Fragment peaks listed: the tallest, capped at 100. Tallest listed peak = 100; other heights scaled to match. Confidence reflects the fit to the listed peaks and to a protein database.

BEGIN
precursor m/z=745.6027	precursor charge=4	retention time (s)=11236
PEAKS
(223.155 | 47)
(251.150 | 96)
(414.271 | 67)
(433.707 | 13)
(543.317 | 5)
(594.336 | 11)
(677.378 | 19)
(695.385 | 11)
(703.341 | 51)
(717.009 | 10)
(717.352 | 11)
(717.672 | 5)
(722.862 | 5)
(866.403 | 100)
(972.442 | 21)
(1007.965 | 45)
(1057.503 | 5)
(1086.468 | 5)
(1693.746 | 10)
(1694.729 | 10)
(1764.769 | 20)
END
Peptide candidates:
* HLPFVTIDGEDARDFDDAVYC[+57.0215]EPLGK: 0.90
Modifications: carbamidomethylation on C21
Chemical formula: C132H195N33O44S
Matched intensity: 90%
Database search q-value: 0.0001
From protein: Ribonuclease R (rnr, Q88DE6)
Protein positions: 269-294
Taxon: Pseudomonas putida
Precursor neutral mass: 2978.382 Da
Stretches of unproven order: H1-L2, P3-V5, D8-D17, P23-K26
Interpreted peaks:
866.403 → y7
251.150 → b2
414.271 → y4
703.341 → y6
223.155 → a2
1007.965 → b18 2+
972.442 → b17 2+
677.378 → b6-H2O
433.707 → y7 2+
717.352 → b13-H2O 2+
594.336 → b5
695.385 → b6
543.317 → y5
1086.468 → y19 2+
1057.503 → b19 2+

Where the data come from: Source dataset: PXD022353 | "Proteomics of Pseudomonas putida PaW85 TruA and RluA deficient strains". Organism(s): Pseudomonas putida KT2440. Experimental condition: strain: PaW85 (KT2440 isogenic); material: whole cells; genotype: wild type; medium: M9 glucose + casamino acids; time: mid-log phase. Proteins were digested with trypsin. The data come from LTQ Orbitrap XL.